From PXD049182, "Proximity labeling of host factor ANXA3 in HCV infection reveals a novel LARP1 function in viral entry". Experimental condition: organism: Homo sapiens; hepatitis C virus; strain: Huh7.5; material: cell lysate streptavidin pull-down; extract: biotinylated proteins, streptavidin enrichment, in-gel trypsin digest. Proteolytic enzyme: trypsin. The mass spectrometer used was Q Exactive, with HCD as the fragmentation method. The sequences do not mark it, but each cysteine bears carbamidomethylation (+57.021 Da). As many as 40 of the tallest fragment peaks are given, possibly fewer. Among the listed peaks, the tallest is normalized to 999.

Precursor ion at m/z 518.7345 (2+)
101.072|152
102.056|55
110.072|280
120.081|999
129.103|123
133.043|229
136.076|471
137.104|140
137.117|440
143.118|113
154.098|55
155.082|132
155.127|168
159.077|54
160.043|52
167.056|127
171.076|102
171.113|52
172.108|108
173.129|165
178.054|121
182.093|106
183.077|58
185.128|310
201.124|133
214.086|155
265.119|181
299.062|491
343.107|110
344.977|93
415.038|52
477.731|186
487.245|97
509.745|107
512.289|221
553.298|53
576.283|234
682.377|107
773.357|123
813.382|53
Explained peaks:
185.128  y1+ +R[+10.0083]
576.283  y4+ +PM[+15.9949]F
512.289  y4-CH4SO+
182.093  b2-H2O+
183.077  b2-NH3+
343.107  b3-NH3+
101.072  a1+
172.108  a2+
120.081  Imm-F
133.043  Imm-C(cam)
Candidates, best first: {"QACTPM[+15.9949]FR[+10.0083]": "low"}